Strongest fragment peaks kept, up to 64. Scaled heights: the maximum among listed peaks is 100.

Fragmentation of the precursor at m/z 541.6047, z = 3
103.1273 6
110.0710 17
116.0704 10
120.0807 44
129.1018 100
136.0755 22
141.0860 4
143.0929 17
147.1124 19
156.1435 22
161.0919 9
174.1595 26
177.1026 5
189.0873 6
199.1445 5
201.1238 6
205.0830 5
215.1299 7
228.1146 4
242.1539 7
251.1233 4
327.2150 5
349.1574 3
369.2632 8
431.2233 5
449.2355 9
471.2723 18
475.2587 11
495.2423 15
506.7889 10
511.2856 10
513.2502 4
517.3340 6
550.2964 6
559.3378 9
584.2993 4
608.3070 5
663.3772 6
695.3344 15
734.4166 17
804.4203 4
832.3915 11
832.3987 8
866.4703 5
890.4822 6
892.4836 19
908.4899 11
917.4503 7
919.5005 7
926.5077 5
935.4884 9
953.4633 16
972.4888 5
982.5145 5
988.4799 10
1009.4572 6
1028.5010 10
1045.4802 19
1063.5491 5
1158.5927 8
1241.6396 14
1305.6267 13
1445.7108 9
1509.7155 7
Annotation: y(1) +K 147.1124; y(6) 608.3070; y(7) +S 695.3344; y(8) +H 832.3915; y(10) +GV 988.4799; y(12) +GL 1158.5927; y(13) +M[+15.9949] 1305.6267; y(15) +GF 1509.7155; y(1)-H2O 129.1018; y(15)-CH4SO 1445.7108; immonium H 110.0710; immonium F 120.0807
Proposed sequence: LGFM[+15.9949]GLGVHSGGFAEK (99%)
Mods: oxidation on M4 | Chemical formula: C73H111N19O21S | Monoisotopic mass: 1621.7923 Da | Explained intensity: 35% | Measured neutral mass: 1621.792 Da | Peptide ends: one end was not made by the enzyme | Stretches of unproven order: G2-F3, G5-L6, G7-V8, G11-E15

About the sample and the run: Enzymatic digestion was performed using trypsin.